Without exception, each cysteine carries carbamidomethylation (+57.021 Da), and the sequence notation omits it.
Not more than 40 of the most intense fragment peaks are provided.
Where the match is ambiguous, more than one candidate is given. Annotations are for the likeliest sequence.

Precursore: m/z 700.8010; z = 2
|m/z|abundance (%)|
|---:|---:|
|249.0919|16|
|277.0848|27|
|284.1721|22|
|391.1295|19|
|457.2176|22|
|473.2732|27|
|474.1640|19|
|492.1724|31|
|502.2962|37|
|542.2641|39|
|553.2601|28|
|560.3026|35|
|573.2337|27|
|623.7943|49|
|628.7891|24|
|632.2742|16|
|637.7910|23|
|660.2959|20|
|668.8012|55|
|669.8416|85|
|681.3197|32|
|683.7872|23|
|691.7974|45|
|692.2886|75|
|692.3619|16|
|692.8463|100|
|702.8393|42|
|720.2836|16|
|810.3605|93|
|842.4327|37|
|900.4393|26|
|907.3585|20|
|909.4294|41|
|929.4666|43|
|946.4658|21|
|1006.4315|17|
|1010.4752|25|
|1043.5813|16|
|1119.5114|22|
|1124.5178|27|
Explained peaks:
810.3605 y6
692.2886 parent-NH3++
668.8012 parent-CH4SO++
691.7974 parent-H2O++
909.4294 y7
681.3197 y5
492.1724 b4
553.2601 y4
277.0848 b2
1124.5178 y9
573.2337 b5-H2O
1010.4752 y8
391.1295 b3
474.1640 b4-H2O
720.2836 b6
249.0919 a2
Call: M[Oxidation]ENTVEQENYK - secure
Mods: oxidation on M1
Elemental formula: C57H89N15O24S
Calculated mass: 1399.5926 Da
Mass error: -3.6 ppm
Bond coverage: 6 of 10
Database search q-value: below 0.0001
Order not fixed by the main ion series: M1-E2, E8-K11
Probably mixed in: KTSGVSPQDIQNK [z=2] - b5 473.2732, y4 502.2962, b6 560.3026, y7 842.4327, b9 900.4393, y8 929.4666

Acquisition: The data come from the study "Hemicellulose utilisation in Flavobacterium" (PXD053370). Biological source: Flavobacterium sp. F52. Sample details: strain: DSM2064 (UW101); material: whole cells; medium: minimal A medium with xyloglucan. The peptides result from digestion with trypsin. Instrument | Orbitrap Fusion.